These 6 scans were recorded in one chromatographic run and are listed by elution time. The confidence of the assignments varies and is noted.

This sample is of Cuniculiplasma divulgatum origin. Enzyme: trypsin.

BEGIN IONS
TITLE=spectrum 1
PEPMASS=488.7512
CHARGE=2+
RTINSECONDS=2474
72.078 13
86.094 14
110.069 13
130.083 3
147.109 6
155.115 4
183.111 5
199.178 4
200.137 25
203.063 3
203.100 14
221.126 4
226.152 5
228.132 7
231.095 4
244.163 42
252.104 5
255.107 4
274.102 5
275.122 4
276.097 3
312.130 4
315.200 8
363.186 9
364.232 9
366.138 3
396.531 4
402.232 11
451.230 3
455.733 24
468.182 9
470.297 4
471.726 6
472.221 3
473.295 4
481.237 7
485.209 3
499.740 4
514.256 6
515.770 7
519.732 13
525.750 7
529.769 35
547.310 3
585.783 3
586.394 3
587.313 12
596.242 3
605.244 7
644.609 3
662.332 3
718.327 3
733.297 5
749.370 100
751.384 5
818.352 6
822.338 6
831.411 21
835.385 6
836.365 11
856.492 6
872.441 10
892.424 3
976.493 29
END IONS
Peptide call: NISDALSEK
Conf.: 99%
Not ruled out: -
Modified residues: none
Molecular formula: C40H69N11O17
Explained intensity: 33%
Residues whose order the peaks leave open: N1-I2, A5-L6, S7-E8
Marked peaks:
- 147.109: y1
- 363.186: y3
- 547.310: y5
- 662.332: y6
- 749.370: y7
- 228.132: b2
- 130.083: y1-NH3
- 200.137: a2
- 976.493: p
- 274.102: internal-SDA
- 86.094: imm(L/I)

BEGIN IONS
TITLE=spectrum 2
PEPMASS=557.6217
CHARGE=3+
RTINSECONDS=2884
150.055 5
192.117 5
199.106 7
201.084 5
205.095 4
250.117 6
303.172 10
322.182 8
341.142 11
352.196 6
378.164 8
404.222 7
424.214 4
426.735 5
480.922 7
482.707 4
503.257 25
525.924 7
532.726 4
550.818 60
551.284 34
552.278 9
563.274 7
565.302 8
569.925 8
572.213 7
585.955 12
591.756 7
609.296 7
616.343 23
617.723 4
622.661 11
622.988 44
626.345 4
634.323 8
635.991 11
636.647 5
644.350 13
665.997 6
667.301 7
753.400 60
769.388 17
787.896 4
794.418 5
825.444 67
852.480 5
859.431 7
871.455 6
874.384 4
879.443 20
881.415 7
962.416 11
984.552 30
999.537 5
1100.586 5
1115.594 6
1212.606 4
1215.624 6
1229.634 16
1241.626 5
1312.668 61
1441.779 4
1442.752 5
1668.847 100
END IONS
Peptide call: ETKPDTFVHLAEQR
Conf.: 99%
Not ruled out: -
Modified residues: none
Molecular formula: C73H115N21O24
Explained intensity: 24%
Residues whose order the peaks leave open: E1-T2, A11-E12, Q13-R14
Marked peaks:
- 303.172: y2
- 503.257: y4
- 616.343: y5
- 753.400: y6
- 852.480: y7
- 426.735: y7++
- 999.537: y8
- 1100.586: y9
- 1215.624: y10
- 1312.668: y11
- 480.922: y12+++

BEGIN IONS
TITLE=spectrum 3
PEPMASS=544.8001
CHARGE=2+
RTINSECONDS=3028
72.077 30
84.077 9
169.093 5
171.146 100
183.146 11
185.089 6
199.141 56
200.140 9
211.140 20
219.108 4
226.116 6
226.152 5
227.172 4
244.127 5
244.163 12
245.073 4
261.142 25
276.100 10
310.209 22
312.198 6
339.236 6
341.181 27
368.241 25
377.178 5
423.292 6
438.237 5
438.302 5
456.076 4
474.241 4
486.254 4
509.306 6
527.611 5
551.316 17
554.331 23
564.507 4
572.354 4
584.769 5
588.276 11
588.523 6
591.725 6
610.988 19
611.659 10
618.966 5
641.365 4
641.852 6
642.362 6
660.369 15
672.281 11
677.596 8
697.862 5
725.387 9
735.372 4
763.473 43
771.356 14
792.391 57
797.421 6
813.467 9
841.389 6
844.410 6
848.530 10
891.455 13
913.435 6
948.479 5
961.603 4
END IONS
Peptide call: VSEILGISDR
Conf.: 60%
Not ruled out: other (40%)
Marked peaks:
- 377.178: y3
- 660.369: y6
- 642.362: y6-H2O
- 486.254: y9-H2O++

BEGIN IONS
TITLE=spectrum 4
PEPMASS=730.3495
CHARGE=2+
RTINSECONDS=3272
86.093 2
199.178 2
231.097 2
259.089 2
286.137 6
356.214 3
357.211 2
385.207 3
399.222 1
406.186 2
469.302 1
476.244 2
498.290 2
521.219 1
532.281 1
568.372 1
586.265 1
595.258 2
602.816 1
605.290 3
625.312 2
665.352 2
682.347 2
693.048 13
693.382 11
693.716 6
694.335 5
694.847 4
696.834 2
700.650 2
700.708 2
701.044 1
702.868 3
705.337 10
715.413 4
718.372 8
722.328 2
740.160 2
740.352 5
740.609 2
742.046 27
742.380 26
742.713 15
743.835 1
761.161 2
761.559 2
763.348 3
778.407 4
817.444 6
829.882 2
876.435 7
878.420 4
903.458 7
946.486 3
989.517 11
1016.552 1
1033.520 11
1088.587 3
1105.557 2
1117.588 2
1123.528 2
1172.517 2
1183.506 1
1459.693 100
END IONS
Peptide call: EEPASEVLEDVSR
Conf.: 90%
Not ruled out: -
Modified residues: none
Molecular formula: C60H98N16O26
Explained intensity: 37%
Residues whose order the peaks leave open: P3-A4, D10-R13
Marked peaks:
- 476.244: y4
- 605.290: y5
- 718.372: y6
- 817.444: y7
- 946.486: y8
- 1033.520: y9
- 259.089: b2
- 231.097: a2
- 1459.693: p

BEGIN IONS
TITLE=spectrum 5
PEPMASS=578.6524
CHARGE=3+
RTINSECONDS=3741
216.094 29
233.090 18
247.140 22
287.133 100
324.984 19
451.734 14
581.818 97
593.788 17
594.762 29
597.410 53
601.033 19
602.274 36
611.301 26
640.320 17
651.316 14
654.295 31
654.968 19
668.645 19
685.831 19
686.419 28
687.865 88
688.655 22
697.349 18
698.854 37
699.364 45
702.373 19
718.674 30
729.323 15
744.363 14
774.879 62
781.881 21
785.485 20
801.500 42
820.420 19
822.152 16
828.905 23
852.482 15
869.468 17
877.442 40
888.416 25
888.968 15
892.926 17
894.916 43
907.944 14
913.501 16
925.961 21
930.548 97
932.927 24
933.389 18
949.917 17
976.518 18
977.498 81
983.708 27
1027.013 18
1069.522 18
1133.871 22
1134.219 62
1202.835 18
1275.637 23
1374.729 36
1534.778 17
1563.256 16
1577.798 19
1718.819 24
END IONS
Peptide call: VFIPSTIGVYGPEVQK
Conf.: 90%
Not ruled out: -
Modified residues: none
Molecular formula: C82H128N18O23
Explained intensity: 11%
Residues whose order the peaks leave open: V1-F2, P4-I7, G8-V9, Y10-K16
Marked peaks:
- 820.420: y7
- 976.518: y9
- 1374.729: y13
- 687.865: y13++
- 247.140: b2
- 640.320: y6-NH3
- 451.734: y8-NH3++

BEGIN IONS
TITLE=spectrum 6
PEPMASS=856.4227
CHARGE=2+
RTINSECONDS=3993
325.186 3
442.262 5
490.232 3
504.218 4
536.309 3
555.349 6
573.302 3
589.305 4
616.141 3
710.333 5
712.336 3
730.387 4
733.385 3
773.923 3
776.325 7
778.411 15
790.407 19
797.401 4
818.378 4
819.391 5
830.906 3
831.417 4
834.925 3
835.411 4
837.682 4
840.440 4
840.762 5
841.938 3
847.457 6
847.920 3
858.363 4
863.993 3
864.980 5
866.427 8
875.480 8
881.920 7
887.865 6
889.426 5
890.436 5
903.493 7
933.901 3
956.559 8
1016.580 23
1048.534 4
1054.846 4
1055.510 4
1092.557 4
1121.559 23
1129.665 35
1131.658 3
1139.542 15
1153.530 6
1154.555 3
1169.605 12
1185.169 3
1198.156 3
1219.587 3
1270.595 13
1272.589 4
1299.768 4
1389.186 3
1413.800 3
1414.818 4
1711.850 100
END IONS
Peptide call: GITAVMGENVMFDVTK
Conf.: 60%
Not ruled out: other (40%)
Marked peaks:
- 1139.542: y10
- 1270.595: y11
- 442.262: b5
- 573.302: b6
- 712.336: y13-NH3++
- 819.391: y15-NH3++
- 325.186: b4-H2O
- 847.920: p-NH3++
- 1711.850: p